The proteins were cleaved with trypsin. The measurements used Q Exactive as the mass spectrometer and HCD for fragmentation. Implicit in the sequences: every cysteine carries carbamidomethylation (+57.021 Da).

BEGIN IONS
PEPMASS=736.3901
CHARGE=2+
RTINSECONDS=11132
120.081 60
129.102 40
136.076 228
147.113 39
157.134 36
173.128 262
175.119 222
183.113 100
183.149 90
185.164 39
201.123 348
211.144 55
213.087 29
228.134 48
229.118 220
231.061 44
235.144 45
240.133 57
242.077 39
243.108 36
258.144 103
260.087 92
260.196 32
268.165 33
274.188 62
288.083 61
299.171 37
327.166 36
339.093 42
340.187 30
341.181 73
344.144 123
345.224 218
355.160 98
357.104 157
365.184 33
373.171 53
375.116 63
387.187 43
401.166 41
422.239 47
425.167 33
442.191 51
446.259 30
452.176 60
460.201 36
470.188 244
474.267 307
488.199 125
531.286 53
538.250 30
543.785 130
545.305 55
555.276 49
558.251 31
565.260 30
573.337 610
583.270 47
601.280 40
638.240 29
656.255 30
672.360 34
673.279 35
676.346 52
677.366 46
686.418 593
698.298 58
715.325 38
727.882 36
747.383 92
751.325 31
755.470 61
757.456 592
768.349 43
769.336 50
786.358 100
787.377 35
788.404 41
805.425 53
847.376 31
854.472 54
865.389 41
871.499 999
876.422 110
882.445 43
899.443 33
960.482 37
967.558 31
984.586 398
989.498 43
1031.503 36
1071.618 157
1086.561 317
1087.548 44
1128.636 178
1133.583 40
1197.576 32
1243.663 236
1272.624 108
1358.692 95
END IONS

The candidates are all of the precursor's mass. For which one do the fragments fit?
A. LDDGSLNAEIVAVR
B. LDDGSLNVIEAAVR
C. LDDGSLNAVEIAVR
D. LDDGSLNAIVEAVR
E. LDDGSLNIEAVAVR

D, that is, LDDGSLNAIVEAVR. Ion types: b and y; matched: 18 for A, 17 for B, 18 for C, 21 for D and 16 for E.

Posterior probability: 99%
Fragment ions: 175.12: y1 | 274.19: y2 | 345.22: y3 | 474.27: y4 | 573.34: y5 | 686.42: y6 | 757.46: y7 | 871.50: y8 | 984.59: y9 | 1071.62: y10 | 1128.64: y11 | 1243.66: y12 | 1358.69: y13 | 229.12: b2 | 344.14: b3 | 401.17: b4 | 488.20: b5 | 601.28: b6 | 715.33: b7 | 786.36: b8 | 899.44: b9 | 854.47: y8-NH3 | 967.56: y9-NH3 | 470.19: b5-H2O | 583.27: b6-H2O | 698.30: b7-NH3 | 768.35: b8-H2O | 769.34: b8-NH3 | 201.12: a2 | 373.17: a4 | 460.20: a5 | 727.88: p-NH3++ | 228.13: internal-LN | 231.06: internal-DD | 240.13: internal-GSL-H2O | 242.08: internal-DGS-H2O | 258.14: internal-GSL | 260.09: internal-DGS | 288.08: internal-DDG | 299.17: internal-LNA | 375.12: internal-DDGS